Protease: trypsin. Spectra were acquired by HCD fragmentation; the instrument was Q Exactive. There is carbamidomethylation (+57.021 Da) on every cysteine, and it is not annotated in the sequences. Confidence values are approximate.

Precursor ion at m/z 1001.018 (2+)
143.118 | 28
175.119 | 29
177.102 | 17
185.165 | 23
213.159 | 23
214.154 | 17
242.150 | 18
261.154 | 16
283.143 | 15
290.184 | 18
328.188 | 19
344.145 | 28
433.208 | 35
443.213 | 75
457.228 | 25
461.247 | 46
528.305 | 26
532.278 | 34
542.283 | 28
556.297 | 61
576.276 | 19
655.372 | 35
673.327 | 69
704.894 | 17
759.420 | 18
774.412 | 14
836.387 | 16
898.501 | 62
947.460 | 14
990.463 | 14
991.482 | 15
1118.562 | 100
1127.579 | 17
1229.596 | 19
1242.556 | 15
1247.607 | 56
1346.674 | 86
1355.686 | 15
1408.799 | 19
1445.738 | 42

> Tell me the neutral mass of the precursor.
2000.021 Da; that is (m/z − 1.00728) times 2.

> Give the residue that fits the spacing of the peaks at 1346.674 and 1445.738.
The spacing comes out at 99.064. That corresponds to valine (V), residue mass 99.068.

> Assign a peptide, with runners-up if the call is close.
LVDDLVVEPFDHTFLNK, 0.99

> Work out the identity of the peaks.
1118.562 y9; 1346.674 y11; 443.213 b4; 556.297 b5; 1247.607 y10; 1445.738 y12; 655.372 b6; 344.145 int DDL; 528.305 a5; 213.159 b2; 185.165 a2; 328.188 b3; 1229.596 y10-H2O; 759.420 y6; 261.154 y2